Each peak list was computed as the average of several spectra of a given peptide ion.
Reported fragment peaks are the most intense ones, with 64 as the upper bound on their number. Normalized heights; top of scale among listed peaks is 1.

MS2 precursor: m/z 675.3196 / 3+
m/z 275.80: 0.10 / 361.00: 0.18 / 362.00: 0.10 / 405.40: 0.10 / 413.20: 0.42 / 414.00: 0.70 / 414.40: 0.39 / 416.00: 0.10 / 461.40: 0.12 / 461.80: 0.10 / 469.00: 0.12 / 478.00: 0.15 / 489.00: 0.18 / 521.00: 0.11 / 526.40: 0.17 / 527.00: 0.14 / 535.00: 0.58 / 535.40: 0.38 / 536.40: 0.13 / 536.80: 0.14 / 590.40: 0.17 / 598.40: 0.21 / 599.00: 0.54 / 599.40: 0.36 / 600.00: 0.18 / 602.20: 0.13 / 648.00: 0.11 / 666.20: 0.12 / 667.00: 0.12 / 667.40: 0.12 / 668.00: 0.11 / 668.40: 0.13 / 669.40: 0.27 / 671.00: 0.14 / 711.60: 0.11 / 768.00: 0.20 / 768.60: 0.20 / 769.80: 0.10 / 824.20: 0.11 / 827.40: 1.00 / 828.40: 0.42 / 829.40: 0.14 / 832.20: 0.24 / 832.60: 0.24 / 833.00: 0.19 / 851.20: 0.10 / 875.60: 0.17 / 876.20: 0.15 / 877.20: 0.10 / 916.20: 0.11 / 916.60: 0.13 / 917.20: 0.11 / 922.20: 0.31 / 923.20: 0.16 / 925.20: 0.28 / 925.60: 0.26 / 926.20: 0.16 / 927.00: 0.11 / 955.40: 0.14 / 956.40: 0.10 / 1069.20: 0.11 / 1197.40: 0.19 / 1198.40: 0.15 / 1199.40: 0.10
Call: HYNEFC(cam)AFQPQIQSVR (0.99)
Explained intensity: 51%; Order taken from the database: H1-F5, S14-V15
Matched peaks:
y3 361.00
y7^2 414.00
b7^2 461.80
y8^2 478.00
y4 489.00
b8^2 535.00
b9^2 599.00
y5 602.20
b10^2 648.00
y11^2 667.40
precursor-H2O^3 669.40
b11^2 711.60
b12^2 768.60
y7 827.40
y7 13C 828.40
b13^2 832.20
b6 851.20
b7 922.20
b7 13C 923.20
b15^2 925.20
y8 955.40
y8 13C 956.40
b8 1069.20
b9 1197.40
b9 13C 1198.40

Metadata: Origin (species): Danio rerio. Fragmentation = CID. Fragment masses are of low resolution, good to about 0.5 m/z.